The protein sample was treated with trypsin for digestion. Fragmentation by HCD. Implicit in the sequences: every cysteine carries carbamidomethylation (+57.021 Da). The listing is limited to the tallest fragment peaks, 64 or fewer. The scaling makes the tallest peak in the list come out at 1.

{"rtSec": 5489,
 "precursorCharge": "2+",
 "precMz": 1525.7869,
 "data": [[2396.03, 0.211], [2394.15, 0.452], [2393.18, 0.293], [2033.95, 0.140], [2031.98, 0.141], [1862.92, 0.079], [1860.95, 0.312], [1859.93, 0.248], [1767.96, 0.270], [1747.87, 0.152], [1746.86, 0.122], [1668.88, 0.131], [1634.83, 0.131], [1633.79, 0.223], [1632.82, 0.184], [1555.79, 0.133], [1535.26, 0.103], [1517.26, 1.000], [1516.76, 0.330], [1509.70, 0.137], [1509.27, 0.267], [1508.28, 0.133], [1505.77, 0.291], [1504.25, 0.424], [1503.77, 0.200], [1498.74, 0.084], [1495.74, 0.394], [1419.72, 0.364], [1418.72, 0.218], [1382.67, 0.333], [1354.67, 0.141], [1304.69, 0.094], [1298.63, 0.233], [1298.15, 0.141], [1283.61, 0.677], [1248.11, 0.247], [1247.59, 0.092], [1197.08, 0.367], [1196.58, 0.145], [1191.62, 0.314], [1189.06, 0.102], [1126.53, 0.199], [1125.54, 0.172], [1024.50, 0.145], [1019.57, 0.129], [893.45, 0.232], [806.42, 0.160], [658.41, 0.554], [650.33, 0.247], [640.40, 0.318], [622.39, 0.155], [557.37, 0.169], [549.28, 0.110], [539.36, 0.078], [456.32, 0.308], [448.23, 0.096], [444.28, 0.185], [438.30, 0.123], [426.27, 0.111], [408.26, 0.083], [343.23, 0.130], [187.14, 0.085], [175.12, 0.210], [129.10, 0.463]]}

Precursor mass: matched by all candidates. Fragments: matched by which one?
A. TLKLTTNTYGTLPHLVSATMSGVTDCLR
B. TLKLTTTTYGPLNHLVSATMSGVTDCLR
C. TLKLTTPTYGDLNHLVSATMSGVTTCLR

Option: C; peptide: TLKLTTPTYGDLNHLVSATMSGVTTCLR. Series b and y, matched ions: 12 for A, 12 for B and 32 for C.

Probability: 99%
Labelled peaks:
y(1): 175.12
a(2): 187.14
b(3): 343.23
b(4)-H2O: 438.30
KLTT internal: 444.28
y(3): 448.23
b(4): 456.32
b(5)-H2O: 539.36
y(4): 549.28
b(5): 557.37
b(6)-H2O: 640.40
y(5): 650.33
b(6): 658.41
y(7): 806.42
y(8): 893.45
b(9): 1019.57
y(9): 1024.50
y(10): 1125.54
b(11): 1191.62
y(11): 1196.58
y(22)^2+: 1197.08
y(23)^2+: 1247.59
y(12): 1283.61
y(24)^2+: 1298.15
b(12): 1304.69
y(25)^2+: 1354.67
y(13): 1382.67
y(26)^2+: 1418.72
y(14): 1495.74
precursor-H2O^2+: 1516.76
precursor-NH3^2+: 1517.26
b(14): 1555.79
y(15): 1632.82
b(15): 1668.88
y(16): 1746.86
y(16) iso1: 1747.87
b(16): 1767.96
y(17): 1859.93
y(17) iso1: 1860.95
y(19): 2031.98
y(22): 2393.18